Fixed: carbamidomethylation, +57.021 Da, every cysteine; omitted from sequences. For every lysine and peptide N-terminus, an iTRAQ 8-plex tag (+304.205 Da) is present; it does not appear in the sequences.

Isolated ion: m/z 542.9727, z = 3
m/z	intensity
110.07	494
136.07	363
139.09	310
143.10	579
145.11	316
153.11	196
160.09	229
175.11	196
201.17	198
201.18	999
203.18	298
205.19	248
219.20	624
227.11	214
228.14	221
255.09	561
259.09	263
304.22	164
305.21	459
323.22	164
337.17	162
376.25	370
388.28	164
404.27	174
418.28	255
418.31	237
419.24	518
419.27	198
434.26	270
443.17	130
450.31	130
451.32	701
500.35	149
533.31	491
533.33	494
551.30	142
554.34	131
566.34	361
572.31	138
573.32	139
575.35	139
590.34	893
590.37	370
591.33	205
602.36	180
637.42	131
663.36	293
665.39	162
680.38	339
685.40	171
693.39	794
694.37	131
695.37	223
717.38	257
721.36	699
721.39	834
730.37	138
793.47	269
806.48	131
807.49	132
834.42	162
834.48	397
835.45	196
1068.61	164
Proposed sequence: LN[Deamidated]GMLLNDK
Match confidence: 0.65
Close rivals: LN[Deamidated]GMLINDK, probability 0.30
These differ only by I and L, which have the same mass.
Precursor neutral mass: 1625.896 Da
Fragment assignments under the best match: b3 (590.34) | b4 (721.39) | a4 (693.39) | y1 (451.32) | b2 (533.33) | cleaved tag (305.21) | b5 (834.48) | y2 (566.34) | y3 (680.38) | y3-NH3 (663.36) | y4 (793.47) | b1 (418.31) | b3-NH3 (573.32) | a5 iso1 (807.49) | a5 (806.48)

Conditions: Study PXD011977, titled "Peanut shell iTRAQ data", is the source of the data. Organism: Arachis hypogaea. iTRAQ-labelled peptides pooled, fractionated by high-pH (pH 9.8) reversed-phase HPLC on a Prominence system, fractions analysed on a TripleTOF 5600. Experimental condition: run type: fraction series; material: shell; extract: high-pH reversed-phase peptide fraction; itraq channels: mixed treatment conditions. The protease here was trypsin. Instrument for these spectra: TripleTOF 5600.